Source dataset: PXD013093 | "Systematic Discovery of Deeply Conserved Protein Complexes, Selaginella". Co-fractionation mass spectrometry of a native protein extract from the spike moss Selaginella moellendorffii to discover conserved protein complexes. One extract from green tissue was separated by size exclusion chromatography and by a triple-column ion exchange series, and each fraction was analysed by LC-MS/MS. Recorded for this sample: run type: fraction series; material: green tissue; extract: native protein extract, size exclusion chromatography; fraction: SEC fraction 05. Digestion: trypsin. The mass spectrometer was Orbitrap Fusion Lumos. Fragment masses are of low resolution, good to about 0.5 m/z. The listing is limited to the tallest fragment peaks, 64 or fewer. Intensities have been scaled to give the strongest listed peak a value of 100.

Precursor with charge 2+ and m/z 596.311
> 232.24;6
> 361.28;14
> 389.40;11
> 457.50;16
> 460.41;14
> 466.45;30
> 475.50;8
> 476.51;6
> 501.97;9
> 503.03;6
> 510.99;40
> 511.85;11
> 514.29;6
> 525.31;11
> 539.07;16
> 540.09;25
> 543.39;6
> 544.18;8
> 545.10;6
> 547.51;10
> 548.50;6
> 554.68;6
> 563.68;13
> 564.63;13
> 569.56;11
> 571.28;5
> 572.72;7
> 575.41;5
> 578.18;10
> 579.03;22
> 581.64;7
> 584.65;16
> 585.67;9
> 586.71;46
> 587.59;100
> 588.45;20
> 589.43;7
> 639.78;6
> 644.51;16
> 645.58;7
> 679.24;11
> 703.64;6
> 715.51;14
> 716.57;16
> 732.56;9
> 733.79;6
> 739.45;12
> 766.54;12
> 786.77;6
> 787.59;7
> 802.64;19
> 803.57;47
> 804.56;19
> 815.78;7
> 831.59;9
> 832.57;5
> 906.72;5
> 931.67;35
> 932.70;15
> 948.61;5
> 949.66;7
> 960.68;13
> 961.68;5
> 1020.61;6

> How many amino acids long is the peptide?
A total of 10 residues.

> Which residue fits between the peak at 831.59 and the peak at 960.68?
Subtraction gives 129.09, which matches the residue mass of glutamate (E) (129.04).

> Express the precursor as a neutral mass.
1190.607 Da = 2 × (m/z − 1.00728).

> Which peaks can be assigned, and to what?
* 232.24 = y2 +GR
* 460.41 = y4 +VE
* 716.57 = y6 +QQ
* 803.57 = y7 +S
* 931.67 = y8 +Q
* 466.45 = y8++
* 540.09 = y9++ +F
* 389.40 = b3 +IFQ
* 732.56 = b6 +SQQ
* 831.59 = b7 +V
* 960.68 = b8 +E
* 715.51 = b6-NH3
* 361.28 = y3 or a3
* 587.59 = precursor-H2O++
* 804.56 = y7 13C
* 832.57 = b7 13C
* 932.70 = y8 13C
* 961.68 = b8 13C

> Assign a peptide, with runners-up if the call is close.
IFQSQQVEGR
Chance of being right: 0.99
Other contenders: none close

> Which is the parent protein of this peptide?
HECT-type E3 ubiquitin transferase (UPL1-1, D8T159), residues 2553 to 2562; number of other genes with the same peptide: 1.

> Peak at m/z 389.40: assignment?
The peak at m/z 389.40 is the ion b3, which here means the first 3 residues (IFQ), charge 1+.